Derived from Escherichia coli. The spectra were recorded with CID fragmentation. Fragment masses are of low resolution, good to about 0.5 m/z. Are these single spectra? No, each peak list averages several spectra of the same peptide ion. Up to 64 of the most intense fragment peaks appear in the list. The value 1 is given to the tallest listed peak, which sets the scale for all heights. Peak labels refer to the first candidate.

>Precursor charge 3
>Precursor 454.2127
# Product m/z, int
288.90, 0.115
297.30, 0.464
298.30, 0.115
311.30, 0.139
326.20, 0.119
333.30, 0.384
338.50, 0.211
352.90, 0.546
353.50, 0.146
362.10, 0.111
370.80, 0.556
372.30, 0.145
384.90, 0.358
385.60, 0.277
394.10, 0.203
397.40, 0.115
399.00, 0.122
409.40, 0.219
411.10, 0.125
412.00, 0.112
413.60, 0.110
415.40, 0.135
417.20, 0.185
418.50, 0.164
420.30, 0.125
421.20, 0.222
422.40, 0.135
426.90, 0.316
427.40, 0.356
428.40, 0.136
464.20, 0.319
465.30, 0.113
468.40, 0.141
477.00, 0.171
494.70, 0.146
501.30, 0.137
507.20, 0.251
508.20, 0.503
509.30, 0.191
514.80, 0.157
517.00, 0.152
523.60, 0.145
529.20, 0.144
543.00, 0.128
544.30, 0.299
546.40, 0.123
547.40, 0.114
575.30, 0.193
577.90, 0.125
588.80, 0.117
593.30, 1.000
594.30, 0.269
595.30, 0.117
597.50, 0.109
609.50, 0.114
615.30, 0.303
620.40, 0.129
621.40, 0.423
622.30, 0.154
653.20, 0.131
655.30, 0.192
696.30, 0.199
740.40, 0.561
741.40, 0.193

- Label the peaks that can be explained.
  333.30 = y3 | 464.20 = y4 | 593.30 = y5 | 297.30 = y5 2+ | 740.40 = y6 | 370.80 = y6 2+ | 427.40 = y7 2+ | 477.00 = y8 2+ | 508.20 = b5 | 621.40 = b6 | 311.30 = b6 2+ | 384.90 = b7 2+ | 514.80 = b9 2+ | 465.30 = y4 isotope | 509.30 = b5 isotope | 594.30 = y5 isotope | 622.30 = b6 isotope | 741.40 = y6 isotope

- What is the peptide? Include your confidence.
  AAHEVLM[+15.9949]EMGEK (prob. 0.99)

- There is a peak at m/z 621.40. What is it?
  The peak at m/z 621.40 belongs to b6, i.e. the first 6 residues (AAHEVL), charge 1+.

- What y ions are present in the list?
  y3, y4, y5, y6, y7 and y8.